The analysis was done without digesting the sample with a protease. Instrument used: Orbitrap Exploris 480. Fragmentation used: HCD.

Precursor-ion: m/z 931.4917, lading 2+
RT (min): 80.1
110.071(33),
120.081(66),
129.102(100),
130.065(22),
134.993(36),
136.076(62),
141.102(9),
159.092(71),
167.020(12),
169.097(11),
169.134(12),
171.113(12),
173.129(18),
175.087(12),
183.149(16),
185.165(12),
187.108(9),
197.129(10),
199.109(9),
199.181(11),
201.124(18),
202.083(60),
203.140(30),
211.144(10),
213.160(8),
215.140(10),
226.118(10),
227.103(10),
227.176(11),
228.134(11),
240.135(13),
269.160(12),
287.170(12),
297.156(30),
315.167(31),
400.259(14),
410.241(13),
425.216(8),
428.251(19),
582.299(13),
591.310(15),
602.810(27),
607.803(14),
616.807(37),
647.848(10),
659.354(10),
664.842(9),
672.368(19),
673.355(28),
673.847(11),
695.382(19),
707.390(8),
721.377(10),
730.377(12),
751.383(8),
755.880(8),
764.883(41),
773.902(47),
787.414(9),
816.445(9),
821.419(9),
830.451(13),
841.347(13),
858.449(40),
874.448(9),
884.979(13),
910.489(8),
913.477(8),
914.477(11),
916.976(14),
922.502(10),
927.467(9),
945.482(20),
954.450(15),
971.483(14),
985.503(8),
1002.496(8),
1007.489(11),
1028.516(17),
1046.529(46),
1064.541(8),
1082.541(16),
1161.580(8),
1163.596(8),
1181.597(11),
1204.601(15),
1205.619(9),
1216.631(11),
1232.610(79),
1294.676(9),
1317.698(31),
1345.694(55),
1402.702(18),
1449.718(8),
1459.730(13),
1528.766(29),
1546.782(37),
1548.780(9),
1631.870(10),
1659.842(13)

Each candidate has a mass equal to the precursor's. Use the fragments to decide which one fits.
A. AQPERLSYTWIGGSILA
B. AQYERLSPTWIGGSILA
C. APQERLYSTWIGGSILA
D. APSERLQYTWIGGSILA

C, i.e. APQERLYSTWIGGSILA. The counts of b and y ions that match are 15 for A, 12 for B, 17 for C and 13 for D.

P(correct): 0.99
Peaks accounted for: 1232.610 [b10], 159.092 [imm(W)], 136.076 [imm(Y)], 202.083 [internal GGS], 1345.694 [b11], 1046.529 [b9], 764.883 [b14-H2O++], 858.449 [b7], 616.807 [b10++], 1546.782 [b14], 1317.698 [a11], 315.167 [internal IGGS], 297.156 [b3], 203.140 [y2], 1528.766 [b14-H2O], 673.355 [b11++], 945.482 [b8], 695.382 [b6], 173.129 [internal SI-CO], 201.124 [internal SI], 1402.702 [b12], 1028.516 [b9-H2O], 607.803 [b10-H2O++], 582.299 [b5], 1459.730 [b13], 830.451 [a7], 1659.842 [b15], 269.160 [a3], 730.377 [b13++], 171.113 [internal IG], 227.176 [internal IL], 228.134 [internal IGG], 199.181 [internal IL-CO], 169.097 [b2], 226.118 [internal PQ], 821.419 [b15-H2O++], 927.467 [b8-H2O], 141.102 [a2], 787.414 [internal PQERLY], 664.842 [b11-NH3++]